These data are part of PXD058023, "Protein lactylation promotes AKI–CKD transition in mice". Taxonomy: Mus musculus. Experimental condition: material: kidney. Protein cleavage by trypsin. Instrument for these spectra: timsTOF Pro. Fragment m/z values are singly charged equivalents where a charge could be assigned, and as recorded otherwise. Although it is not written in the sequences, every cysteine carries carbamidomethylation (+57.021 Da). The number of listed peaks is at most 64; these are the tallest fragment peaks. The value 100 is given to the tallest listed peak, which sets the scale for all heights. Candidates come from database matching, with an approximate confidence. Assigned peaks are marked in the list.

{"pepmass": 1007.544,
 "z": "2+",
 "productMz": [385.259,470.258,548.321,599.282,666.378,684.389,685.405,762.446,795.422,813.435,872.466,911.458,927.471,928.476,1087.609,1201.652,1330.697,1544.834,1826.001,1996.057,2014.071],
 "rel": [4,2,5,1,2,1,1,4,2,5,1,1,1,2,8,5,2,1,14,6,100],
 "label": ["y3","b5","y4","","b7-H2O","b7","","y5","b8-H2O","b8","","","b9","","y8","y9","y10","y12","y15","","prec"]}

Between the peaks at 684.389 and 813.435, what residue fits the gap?
The match is glutamate (E): gap 129.046, residue mass 129.043.

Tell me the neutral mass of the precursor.
It comes to 2013.073 Da, via (m/z − 1.00728) × 2.

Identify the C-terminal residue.
It is arginine (R).

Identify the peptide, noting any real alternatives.
STPAITLENPDIK(+86.04)YPLR
Certainty: good, 90%

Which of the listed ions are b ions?
b5, b7, b8 and b9.

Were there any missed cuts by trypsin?
None present.

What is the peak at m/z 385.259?
At m/z 385.259 the ion is y3, which denotes the last 3 residues (PLR), charge 1+.